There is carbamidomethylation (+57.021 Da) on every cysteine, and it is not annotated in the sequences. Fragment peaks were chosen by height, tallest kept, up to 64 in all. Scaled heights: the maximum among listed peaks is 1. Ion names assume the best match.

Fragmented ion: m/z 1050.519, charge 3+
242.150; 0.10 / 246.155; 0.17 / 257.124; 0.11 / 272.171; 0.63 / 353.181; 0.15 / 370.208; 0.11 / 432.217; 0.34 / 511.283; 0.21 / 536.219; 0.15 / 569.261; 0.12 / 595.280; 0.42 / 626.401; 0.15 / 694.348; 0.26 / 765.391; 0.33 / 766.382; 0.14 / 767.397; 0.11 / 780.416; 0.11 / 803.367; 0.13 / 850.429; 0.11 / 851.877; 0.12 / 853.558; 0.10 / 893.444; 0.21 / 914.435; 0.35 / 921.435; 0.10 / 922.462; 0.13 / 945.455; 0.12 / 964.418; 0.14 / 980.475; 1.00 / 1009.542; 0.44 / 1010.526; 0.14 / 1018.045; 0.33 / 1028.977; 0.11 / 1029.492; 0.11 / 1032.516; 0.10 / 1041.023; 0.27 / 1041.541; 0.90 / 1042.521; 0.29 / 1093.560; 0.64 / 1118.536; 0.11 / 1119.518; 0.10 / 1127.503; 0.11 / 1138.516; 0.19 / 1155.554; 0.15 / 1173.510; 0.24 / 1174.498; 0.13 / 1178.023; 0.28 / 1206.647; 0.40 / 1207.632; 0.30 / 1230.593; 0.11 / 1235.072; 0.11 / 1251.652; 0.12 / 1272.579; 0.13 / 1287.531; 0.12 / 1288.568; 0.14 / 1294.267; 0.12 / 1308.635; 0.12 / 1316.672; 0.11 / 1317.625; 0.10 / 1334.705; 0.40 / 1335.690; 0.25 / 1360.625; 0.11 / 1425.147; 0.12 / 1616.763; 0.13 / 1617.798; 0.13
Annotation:
  246.155 y2
  432.217 y4
  595.280 y5
  694.348 y6
  765.391 y7
  893.444 y8
  980.475 y9
  1093.560 y10
  1206.647 y11
  1334.705 y12
  1118.536 y21 2+
  511.283 b5
  767.397 b8
  914.435 b9
  1272.579 b13
  851.877 b17 2+
  1028.977 b20 2+
  1316.672 y12-H2O
  1032.516 y19-H2O 2+
  242.150 internal IQ
  257.124 internal AAN
Rank 1: KPDAVAANM[+15.9949]PGGFSNNDIQLLSQAVYGEAR - confident
Theoretical neutral mass: 3148.5248 Da
Share of listed intensity explained: 42%
Cleavages seen: 15 of 29
Protein match: Spore cortex-lytic enzyme (BATR1942_09345, A0ABM5LYN7)
Taxon: Bacillus atrophaeus
Precursor neutral mass: 3148.535 Da
Order not fixed by the main ion series: K1-V5, A6-N8, P10-F13, S14-D17, G27-E28, A29-R30

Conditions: Sampled organism(s): Bacillus atrophaeus ATCC 9372. The sample: strain: ATCC 9372; material: spores; extract: SDS-PAGE single band, trypsin digest. Enzymatic digestion was performed using trypsin. Which instrument? Q Exactive HF.